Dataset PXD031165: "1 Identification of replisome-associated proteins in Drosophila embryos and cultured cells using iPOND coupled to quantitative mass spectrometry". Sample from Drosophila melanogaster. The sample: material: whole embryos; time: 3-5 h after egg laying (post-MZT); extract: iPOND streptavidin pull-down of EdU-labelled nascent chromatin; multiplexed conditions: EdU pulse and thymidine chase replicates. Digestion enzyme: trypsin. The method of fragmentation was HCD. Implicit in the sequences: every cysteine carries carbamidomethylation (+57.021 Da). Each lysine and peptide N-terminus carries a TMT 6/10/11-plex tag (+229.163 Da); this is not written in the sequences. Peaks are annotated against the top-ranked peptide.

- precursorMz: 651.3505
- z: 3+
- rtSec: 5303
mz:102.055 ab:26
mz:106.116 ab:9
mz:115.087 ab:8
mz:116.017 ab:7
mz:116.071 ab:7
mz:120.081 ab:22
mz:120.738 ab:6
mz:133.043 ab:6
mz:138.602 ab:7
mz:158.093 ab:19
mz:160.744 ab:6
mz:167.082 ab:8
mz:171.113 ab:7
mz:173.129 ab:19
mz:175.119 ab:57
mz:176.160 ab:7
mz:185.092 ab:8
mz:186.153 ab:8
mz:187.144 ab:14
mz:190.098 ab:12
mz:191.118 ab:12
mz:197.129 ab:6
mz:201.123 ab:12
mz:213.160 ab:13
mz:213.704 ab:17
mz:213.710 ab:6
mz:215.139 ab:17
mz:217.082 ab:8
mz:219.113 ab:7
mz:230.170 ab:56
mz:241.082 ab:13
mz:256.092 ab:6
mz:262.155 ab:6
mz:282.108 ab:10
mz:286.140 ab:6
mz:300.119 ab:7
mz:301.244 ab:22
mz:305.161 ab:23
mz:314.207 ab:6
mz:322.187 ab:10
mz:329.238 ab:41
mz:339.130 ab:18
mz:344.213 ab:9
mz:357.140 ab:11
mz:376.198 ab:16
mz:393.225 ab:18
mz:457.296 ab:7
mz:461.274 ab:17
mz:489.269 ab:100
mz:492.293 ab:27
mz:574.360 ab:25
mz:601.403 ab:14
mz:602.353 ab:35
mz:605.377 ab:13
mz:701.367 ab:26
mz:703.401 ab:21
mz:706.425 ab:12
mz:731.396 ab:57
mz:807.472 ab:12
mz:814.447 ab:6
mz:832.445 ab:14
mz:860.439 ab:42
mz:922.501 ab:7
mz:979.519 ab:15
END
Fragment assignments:
175.119,y1+
322.187,y2+
393.225,y3+
492.293,y4+
605.377,y5+
706.425,y6+
807.472,y7+
922.501,y8+
979.519,y9+
329.238,b1+
489.269,b2+
602.353,b3+
731.396,b4+
860.439,b5+
158.093,y1-NH3+
305.161,y2-NH3+
376.198,y3-NH3+
301.244,a1+
461.274,a2+
574.360,a3+
703.401,a4+
832.445,a5+
171.113,internal LG
187.144,internal TI-CO
191.118,internal AF-CO
197.129,internal TI-H2O
213.160,internal IV
215.139,internal TI
217.082,internal DT
219.113,internal AF
286.140,internal LGD
314.207,internal TIV
102.055,imm. E
120.081,imm. F
133.043,imm. C(cam)
230.170,tag ion
Rank 1: VCIEELGDTTIVAFR, very strong
Mods: only the fixed ones; Monoisotopic mass: 1951.0288 Da; Precursor mass error: +0.5 ppm; Intensity explained: 74%; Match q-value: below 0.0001; Organism: Drosophila melanogaster